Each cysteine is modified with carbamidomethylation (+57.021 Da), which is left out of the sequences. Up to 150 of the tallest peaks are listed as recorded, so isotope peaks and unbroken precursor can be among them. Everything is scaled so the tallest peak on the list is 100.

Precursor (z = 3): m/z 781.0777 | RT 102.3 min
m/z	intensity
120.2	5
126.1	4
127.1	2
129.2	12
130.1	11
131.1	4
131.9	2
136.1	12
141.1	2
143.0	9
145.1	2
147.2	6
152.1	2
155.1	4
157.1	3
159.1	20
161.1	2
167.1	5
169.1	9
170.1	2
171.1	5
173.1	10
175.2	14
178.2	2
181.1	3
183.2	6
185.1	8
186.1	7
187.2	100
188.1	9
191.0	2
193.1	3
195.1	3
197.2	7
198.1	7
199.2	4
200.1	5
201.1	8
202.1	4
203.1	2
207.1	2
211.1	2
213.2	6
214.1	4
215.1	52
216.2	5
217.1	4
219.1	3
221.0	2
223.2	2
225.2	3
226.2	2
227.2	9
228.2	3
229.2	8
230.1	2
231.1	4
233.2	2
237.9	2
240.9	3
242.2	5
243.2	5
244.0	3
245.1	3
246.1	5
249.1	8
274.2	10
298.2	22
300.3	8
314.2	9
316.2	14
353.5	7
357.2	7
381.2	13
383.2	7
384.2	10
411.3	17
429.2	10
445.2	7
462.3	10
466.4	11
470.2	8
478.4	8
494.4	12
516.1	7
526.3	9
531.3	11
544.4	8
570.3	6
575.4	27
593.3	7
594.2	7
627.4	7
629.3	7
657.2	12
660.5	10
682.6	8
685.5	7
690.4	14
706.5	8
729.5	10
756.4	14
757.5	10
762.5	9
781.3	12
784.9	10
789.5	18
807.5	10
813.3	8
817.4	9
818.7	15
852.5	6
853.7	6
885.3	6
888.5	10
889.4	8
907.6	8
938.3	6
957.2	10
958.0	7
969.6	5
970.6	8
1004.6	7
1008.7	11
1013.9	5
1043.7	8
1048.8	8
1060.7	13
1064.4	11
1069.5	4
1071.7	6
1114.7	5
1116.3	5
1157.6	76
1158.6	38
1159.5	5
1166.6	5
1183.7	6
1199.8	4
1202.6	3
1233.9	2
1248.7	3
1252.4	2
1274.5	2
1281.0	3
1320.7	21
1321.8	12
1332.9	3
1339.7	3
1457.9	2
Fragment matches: 136.1 imm Y, 157.1 y1-H2O, 159.1 imm W, 175.2 y1, 187.2 a2, 197.2 b2-H2O, 215.1 b2, 298.2 b3-H2O, 316.2 b3, 411.3 b4-H2O, 429.2 b4, 462.3 y3, 575.4 y4, 690.4 y5, 729.5 y12 2+, 756.4 b7, 789.5 y6, 817.4 b15-H2O 2+, 888.5 y7, 907.6 y15 2+, 957.2 y16 2+, 1060.7 y9, 1064.4 y18 2+, 1157.6 y10, 1158.6 y10 M+1, 1166.6 b10-H2O, 1320.7 y11, 1321.8 y11 M+1
Match: TLTLVLDQHYPGDVVDLTWR (very high, 99%)
Modified residues: none; Error: -0.1 ppm; Cleavages seen: 15 of 19; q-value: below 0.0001; Precursor neutral mass: 2340.211 Da; Residues the ladder does not order: T1-L2, L6-D7, G12-D13, T18-W19

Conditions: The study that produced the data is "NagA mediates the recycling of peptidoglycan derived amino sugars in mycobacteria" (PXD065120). The sample was taken from Mycolicibacterium smegmatis. Conditions of this sample: material: whole cells; medium: Middlebrook 7H9; time: mid-exponential phase (OD600 0.8); genotype: nagA deletion mutant. Digestion enzyme: trypsin. Data were collected on Orbitrap Fusion. Low-resolution MS/MS; allow 0.5 m/z on fragment masses.